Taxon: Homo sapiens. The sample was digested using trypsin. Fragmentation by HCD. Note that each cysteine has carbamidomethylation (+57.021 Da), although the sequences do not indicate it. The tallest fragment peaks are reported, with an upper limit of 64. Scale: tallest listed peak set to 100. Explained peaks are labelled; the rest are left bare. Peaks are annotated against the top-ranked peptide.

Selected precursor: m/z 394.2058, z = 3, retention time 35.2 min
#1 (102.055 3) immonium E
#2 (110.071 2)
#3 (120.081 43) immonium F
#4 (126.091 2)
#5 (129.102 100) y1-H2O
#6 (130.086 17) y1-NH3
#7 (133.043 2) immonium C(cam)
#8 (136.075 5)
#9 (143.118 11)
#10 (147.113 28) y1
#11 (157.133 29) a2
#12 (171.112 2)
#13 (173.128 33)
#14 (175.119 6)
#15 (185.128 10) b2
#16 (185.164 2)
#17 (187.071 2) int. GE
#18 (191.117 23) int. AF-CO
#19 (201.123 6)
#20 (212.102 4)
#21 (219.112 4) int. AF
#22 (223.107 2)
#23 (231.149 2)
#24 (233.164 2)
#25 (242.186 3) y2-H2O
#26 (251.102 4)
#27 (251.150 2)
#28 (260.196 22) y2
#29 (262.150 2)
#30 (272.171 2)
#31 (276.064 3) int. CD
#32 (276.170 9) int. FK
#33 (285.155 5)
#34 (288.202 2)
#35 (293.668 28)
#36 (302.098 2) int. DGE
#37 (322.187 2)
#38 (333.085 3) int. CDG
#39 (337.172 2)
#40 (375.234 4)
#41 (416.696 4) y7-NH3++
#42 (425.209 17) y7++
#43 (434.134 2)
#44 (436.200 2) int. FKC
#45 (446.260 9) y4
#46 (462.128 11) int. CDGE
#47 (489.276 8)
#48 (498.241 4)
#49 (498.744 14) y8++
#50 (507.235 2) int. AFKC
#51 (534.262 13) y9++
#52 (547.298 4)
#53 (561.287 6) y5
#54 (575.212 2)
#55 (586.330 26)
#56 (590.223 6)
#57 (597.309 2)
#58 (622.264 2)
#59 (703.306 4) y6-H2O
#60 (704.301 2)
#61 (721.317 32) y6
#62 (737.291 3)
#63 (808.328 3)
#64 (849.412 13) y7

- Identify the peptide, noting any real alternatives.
  LAFKCDGEIK
Conf.: 99%
Next best: -

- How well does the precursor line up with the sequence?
  The expected m/z is 394.2059, making the error -0.2 ppm.